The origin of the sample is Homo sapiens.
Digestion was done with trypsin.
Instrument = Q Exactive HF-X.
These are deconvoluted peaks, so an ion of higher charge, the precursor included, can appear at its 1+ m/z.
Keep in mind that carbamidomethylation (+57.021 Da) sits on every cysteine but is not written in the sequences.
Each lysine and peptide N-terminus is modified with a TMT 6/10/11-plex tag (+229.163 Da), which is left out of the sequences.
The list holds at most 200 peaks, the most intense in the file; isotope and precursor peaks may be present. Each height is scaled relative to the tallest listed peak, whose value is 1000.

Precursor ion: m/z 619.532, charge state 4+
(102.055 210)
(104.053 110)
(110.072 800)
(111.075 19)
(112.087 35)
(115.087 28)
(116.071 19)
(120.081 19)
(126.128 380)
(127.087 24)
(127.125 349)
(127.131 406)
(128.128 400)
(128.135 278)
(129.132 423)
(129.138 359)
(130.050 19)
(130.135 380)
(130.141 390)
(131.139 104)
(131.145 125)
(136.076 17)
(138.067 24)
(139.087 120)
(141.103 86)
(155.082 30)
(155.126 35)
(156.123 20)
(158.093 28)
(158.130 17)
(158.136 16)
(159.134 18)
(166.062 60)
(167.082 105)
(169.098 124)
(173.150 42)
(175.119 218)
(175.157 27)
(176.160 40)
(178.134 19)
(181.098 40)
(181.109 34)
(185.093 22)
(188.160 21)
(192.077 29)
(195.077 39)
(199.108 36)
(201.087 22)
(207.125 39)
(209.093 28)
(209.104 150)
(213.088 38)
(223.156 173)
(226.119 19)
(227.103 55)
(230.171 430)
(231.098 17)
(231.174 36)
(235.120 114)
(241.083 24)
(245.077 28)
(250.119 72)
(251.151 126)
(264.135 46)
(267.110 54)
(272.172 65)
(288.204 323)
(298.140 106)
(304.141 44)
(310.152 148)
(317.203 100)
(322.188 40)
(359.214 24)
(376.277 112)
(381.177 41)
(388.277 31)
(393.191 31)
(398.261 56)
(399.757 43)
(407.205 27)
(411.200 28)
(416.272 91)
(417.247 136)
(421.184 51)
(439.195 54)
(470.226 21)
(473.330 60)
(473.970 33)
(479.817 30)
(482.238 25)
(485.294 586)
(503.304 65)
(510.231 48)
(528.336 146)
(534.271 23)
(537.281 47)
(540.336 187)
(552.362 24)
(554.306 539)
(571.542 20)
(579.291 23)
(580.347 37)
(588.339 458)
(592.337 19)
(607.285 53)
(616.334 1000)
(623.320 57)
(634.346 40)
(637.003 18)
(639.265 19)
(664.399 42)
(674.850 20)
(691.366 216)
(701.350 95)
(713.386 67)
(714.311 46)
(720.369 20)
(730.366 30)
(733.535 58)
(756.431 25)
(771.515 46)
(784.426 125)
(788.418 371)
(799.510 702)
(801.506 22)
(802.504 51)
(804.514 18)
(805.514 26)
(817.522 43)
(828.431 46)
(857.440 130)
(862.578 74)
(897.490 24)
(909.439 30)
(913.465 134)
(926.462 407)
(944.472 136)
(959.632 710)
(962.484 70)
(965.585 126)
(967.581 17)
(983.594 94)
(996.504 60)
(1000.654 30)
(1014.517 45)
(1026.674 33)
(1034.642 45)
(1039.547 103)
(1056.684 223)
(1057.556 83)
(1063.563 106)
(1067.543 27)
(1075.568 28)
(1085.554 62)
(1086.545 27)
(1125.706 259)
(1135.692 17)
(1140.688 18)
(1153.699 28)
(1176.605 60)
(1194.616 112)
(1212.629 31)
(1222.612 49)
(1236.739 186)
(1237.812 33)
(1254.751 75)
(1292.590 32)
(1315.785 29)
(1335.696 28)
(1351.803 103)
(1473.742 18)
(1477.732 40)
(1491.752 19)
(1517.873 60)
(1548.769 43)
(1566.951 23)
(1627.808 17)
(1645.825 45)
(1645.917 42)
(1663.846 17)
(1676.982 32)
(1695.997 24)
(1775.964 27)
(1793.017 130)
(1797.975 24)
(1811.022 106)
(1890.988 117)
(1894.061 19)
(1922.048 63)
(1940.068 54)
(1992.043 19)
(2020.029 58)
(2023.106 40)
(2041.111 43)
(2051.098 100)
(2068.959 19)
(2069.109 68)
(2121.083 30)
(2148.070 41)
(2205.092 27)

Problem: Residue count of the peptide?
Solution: Length: 19 residues.

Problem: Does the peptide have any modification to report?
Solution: Yes, the peptide carries phosphorylation on S3 and phosphorylation on S13.

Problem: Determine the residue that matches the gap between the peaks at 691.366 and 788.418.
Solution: The peaks are 97.052 apart, matching proline (P) with residue mass 97.053.

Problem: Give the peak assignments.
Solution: imm(E) (102.06); imm(M) (104.05); imm(H) (110.07); imm(H) iso1 (111.08); imm(R-NH3) (112.09); tag reporter (126.13); tag reporter (127.13); tag reporter (127.13); tag reporter (128.13); tag reporter (128.14); tag reporter (129.13); tag reporter (129.14); tag reporter (130.14); tag reporter (130.14); tag reporter (131.14); tag reporter (131.15); y1-NH3 (158.09); y1 (175.12); cleaved tag (230.17); cleaved tag iso1 (231.17); y2 (288.20); internal PAE (298.14); internal TAH (310.15); b1 (317.20); internal AHI (322.19); a2 (388.28); b2-H2O (398.26); b2 (416.27); y3 (417.25); internal ETAH (439.20); internal PAETA (470.23); y16^4+ (473.97); b3-H3PO4 (485.29); y4-NH3 (537.28); y4 (554.31); internal PAETAH (607.29); b4-H3PO4 (616.33); y5 (691.37); b5-H3PO4 (713.39); b4 (714.31); b6-H3PO4 (784.43); y6 (788.42); y7-H3PO4 (857.44); b7-H3PO4 (913.47); y8-H3PO4 (944.47); b8-H3PO4 (1014.52); y9-H3PO4 (1057.56); b9-H3PO4 (1085.55); y10-H3PO4 (1194.62); b10-H3PO4 (1222.61); y10 (1292.59); b11-H3PO4 (1335.70); y15-H3PO4 (1663.85)

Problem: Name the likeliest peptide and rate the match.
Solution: SVS[+79.9663]MPAETAHISS[+79.9663]PHHELR
Chance of being right: 95%
Other possibilities: SVS[+79.9663]MPAETAHIS[+79.9663]SPHHELR, probability 5%
These differ only in where the modification sits.